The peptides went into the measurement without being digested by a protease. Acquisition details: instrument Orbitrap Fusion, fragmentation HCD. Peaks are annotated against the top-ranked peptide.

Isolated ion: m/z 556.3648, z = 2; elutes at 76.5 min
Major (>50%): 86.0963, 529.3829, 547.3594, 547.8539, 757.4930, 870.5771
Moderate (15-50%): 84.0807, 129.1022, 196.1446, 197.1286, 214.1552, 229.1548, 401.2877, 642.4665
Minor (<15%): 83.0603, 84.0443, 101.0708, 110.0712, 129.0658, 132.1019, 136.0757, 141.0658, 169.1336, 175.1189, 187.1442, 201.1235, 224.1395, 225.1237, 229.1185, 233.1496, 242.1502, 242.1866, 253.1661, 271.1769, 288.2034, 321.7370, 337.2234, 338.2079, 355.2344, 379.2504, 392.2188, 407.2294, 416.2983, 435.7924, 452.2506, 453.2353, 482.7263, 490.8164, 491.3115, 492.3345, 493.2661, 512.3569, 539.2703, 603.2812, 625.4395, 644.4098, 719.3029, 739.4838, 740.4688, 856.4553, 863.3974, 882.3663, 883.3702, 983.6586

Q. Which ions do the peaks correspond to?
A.
* 132.1019 = y1
* 288.2034 = y2
* 401.2877 = y3
* 529.3829 = y4
* 642.4665 = y5
* 321.7370 = y5(2+)
* 757.4930 = y6
* 379.2504 = y6(2+)
* 870.5771 = y7
* 435.7924 = y7(2+)
* 983.6586 = y8
* 492.3345 = y8(2+)
* 242.1502 = b2
* 355.2344 = b3
* 490.8164 = b8(2+)
* 271.1769 = y2-NH3
* 512.3569 = y4-NH3
* 625.4395 = y5-NH3
* 739.4838 = y6-H2O
* 740.4688 = y6-NH3
* 224.1395 = b2-H2O
* 225.1237 = b2-NH3
* 337.2234 = b3-H2O
* 338.2079 = b3-NH3
* 452.2506 = b4-H2O
* 453.2353 = b4-NH3
* 101.0708 = a1
* 214.1552 = a2
* 547.3594 = p-H2O(2+)
* 547.8539 = p-NH3(2+)
* 201.1235 = int. LD-CO
* 229.1185 = int. LD
* 242.1866 = int. IK
* 84.0443 = immonium Q-NH3
* 84.0807 = immonium K-NH3
* 86.0963 = immonium L/I

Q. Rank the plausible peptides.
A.
1) QLLDIKIRL | 0.99

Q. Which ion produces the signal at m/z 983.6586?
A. The signal at m/z 983.6586 corresponds to y8, namely the last 8 residues (LLDIKIRL), charge 1+.

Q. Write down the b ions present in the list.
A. b2, b3 and b8.